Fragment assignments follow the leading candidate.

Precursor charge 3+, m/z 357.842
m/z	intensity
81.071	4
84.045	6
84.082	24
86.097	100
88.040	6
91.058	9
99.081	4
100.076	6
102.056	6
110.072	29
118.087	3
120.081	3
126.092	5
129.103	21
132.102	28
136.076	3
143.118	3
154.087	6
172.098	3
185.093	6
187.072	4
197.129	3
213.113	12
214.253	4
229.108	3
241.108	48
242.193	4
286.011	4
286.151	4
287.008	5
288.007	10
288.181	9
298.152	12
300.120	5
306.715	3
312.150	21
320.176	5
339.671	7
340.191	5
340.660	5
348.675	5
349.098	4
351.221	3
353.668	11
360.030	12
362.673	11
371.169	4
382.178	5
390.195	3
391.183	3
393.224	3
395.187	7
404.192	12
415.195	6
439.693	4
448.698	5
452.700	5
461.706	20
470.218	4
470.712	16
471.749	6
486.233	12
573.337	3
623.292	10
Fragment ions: 132.10 y1 +L | 286.15 b2 +RE | 415.20 b3 +E | 486.23 b4 +A | 623.29 b5 +H | 312.15 b5++ | 362.67 b6++ +T | 470.71 b8++ +TD | 353.67 b6-H2O++ | 404.19 b7-H2O++ | 461.71 b8-H2O++ | 84.05 imm. E-H2O | 86.10 imm. L/I | 88.04 imm. D | 102.06 imm. E | 110.07 imm. H
ID: REEAHTTDL, probability 99%
PTMs: none
Formula: C43H70N14O18
Theoretical neutral mass: 1070.4993 Da
Matched intensity: 48%
Source protein: Cortactin-binding protein 2 (CTTNBP2, Q8WZ74)
Position in protein: 247-255
Organism: Homo sapiens

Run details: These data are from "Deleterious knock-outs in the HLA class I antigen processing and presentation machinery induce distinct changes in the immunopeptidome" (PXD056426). Species sampled: Homo sapiens. Sample details: strain: HAP1; material: cultured cells; extract: HLA class I immunopeptides (W6/32 immunoprecipitation). The analysis was done without digesting the sample with a protease. Recorded with HCD fragmentation (instrument: Q Exactive HF).